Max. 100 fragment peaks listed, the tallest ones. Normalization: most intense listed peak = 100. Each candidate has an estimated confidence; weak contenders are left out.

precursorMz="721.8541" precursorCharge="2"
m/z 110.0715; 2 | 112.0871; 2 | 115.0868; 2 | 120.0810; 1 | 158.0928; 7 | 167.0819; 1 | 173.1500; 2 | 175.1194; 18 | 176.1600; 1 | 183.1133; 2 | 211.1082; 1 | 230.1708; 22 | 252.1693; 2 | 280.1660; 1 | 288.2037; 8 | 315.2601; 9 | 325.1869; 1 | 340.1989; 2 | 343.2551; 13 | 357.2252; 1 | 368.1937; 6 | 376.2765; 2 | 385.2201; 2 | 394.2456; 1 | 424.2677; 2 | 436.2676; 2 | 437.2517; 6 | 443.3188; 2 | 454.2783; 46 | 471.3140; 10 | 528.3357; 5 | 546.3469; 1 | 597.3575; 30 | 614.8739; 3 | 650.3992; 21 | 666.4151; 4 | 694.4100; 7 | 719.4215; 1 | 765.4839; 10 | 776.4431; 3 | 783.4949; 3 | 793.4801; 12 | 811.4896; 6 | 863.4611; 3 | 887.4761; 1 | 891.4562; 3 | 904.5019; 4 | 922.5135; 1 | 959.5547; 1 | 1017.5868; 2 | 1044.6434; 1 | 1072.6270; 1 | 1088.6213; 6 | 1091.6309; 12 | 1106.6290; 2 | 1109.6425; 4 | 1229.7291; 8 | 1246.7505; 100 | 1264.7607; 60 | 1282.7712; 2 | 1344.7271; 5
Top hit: [TMT6plex]-LQGS[Phospho]PVPS[Phospho]LR (confident, 99%)
Formula: C54[13C]4H102N15[15N]O22P2 | Monoisotopic mass: 1441.6934 Da | Error: +0.1 ppm | Explained intensity: 35% | Cleavages seen: 6 of 9 | Order not fixed by the main ion series: S4-V6, P7-S8
Annotated peaks: 597.3575: b4-98 | 230.1708: intact tag | 650.3992: y6-98 | 175.1194: y1 | 343.2551: b1 | 793.4801: b6-98 | 471.3140: b2 | 315.2601: a1 | 288.2037: y2 | 694.4100: b5-98 | 158.0928: y1-17 | 528.3357: b3 | 863.4611: a6 | 891.4562: b6 | 112.0871: imm(R-17) | 443.3188: a2 | 357.2252: y3-98

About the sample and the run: In terms of species, the sample is from Homo sapiens. Sample conditions: strain: iPSC line with NKX2-1 GFP and SFTPC tdTomato reporters; material: iPSC-derived alveolar epithelial type 2 cells; genotype: doxycycline-inducible KRAS G12D in AAVS1; extract: phosphopeptide enrichment; tmt mix: doxycycline vs vehicle. Protease used: trypsin. The data come from Q Exactive HF-X. Multiply charged fragments may be listed at their singly charged m/z, since the data were charge-deconvoluted.